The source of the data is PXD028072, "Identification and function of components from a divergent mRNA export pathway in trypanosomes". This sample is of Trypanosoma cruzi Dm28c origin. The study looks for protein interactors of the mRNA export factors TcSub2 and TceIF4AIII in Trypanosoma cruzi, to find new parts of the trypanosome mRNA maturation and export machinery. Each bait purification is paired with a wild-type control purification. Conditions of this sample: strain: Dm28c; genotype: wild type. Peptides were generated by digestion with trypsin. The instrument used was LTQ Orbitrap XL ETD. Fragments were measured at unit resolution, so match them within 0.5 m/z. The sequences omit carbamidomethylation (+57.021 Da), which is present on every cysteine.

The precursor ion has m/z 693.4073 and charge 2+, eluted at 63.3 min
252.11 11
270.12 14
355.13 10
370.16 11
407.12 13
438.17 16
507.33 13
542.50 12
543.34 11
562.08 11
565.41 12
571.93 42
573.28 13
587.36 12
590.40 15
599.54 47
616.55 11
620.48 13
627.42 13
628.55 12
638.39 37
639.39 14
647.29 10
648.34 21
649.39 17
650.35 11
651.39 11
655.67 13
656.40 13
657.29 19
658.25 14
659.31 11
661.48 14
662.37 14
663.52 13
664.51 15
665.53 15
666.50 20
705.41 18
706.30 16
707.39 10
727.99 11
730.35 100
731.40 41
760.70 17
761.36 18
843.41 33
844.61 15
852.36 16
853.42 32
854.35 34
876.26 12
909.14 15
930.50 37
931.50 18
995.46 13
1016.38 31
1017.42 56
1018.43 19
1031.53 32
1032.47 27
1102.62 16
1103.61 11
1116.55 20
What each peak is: [(730.35, "y6"), (731.40, "y6 isotope"), (930.50, "y8"), (638.39, "b7-H2O"), (843.41, "y7"), (1031.53, "y9"), (931.50, "y8 isotope"), (438.17, "b5-H2O"), (1102.62, "y10"), (844.61, "y7 isotope"), (639.39, "b7-H2O isotope"), (407.12, "y3"), (656.40, "b7"), (1103.61, "y10 isotope"), (355.13, "b4")]
Ranked matches:
1. VALATSIPLLMEK | 99%
PTMs: none
Monoisotopic mass: 1384.8000 Da
Intensity explained: 32%
Bond coverage: 6 of 12
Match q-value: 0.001
Precursor neutral mass: 1384.800 Da